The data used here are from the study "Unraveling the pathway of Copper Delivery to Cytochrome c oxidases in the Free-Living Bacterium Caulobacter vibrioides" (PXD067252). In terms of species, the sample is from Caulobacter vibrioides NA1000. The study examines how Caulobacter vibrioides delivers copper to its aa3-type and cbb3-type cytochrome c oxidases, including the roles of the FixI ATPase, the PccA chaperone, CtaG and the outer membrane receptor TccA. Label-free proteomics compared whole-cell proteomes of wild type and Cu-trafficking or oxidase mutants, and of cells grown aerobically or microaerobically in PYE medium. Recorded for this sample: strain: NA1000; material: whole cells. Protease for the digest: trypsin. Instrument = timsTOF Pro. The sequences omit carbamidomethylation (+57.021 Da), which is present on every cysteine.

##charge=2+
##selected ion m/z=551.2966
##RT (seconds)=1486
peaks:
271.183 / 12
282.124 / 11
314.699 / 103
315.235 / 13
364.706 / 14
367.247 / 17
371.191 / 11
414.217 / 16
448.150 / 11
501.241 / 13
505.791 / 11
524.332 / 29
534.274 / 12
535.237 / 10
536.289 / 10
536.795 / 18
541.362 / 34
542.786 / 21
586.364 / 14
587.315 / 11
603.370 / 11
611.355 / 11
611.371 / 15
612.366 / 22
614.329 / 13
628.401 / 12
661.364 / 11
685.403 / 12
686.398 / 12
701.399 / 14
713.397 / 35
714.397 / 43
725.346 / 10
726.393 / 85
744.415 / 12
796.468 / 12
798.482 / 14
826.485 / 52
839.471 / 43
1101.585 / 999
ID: GGMIDSPLRR - 60%
Observed mass: 1100.579 Da
Fragment annotation:
- 314.699: y5 2+
- 524.332: y4-NH3
- 541.362: y4
- 542.786: precursor-NH3 2+
- 611.355: y5-NH3
- 628.401: y5
- 726.393: y6-NH3
- 839.471: y7-NH3
- 1101.585: precursor